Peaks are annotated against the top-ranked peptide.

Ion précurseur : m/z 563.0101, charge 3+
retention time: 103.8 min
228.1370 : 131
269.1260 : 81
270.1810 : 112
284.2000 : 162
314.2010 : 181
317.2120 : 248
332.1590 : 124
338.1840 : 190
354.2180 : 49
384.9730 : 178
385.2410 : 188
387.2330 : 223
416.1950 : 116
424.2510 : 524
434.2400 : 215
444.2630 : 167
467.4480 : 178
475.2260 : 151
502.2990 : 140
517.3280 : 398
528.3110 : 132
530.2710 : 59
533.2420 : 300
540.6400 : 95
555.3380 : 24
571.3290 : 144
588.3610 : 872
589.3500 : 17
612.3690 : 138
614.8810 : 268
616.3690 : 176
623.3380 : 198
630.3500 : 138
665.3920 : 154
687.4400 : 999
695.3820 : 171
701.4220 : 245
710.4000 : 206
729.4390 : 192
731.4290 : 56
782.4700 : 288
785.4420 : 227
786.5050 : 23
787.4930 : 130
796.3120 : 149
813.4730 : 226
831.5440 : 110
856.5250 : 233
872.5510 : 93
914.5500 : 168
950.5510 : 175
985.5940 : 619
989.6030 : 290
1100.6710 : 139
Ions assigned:
| m/z | ion |
|---|---|
| 687.44 | y7 |
| 588.36 | y6 |
| 985.59 | y11 |
| 424.25 | b5-18 |
| 517.33 | y5 |
| 317.21 | y3 |
| 385.24 | y8-17^2 |
| 314.20 | internal SLL |
| 914.55 | y10 |
| 571.33 | b6-18 |
| 786.51 | y8 |
Possible sequences:
  TVGIAFLAGAVVASLLGK (0.90)
PTMs: none
Precursor mass error: +0.3 ppm
Intensity explained: 39%
Bond coverage: 7 of 17
Observed mass: 1686.008 Da
Order not shown by the fragments: T1-L7, G9-A10, S14-L15, L16-K18

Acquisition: Cleavage enzyme: trypsin. The mass spectrometer was timsTOF Pro.